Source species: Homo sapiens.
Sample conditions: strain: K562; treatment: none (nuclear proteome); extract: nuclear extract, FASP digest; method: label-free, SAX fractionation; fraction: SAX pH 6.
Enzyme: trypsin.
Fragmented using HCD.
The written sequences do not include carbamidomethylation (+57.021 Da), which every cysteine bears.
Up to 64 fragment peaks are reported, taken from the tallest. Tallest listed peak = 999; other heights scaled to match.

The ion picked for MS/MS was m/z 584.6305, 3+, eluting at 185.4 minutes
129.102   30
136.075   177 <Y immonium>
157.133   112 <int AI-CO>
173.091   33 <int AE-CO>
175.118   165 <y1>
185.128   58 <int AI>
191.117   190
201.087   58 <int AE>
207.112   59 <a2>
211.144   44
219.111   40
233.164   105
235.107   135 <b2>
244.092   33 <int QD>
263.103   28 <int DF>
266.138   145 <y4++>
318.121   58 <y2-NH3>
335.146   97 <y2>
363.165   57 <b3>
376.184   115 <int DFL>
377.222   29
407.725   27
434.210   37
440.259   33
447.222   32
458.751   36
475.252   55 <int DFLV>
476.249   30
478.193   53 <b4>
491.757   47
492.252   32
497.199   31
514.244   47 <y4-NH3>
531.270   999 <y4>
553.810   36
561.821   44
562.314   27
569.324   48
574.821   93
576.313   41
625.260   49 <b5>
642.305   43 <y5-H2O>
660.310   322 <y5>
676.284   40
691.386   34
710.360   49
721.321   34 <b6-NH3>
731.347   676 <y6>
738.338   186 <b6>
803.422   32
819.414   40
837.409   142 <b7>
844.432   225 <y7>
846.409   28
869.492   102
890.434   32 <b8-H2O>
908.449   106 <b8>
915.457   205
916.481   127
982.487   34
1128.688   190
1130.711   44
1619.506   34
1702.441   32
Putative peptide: YAQDFLVAIAEPVCR [firm, 99%]
Chemical formula: C79H122N20O23S
Precursor error: -0.9 ppm
Bond coverage: 12 of 14
Protein match: General transcription and DNA repair factor IIH helicase/translocase subunit XPB (ERCC3, P19447)
Position in protein: 95-109
Species: Homo sapiens
Order not fixed by the main ion series: Y1-A2, P12-V13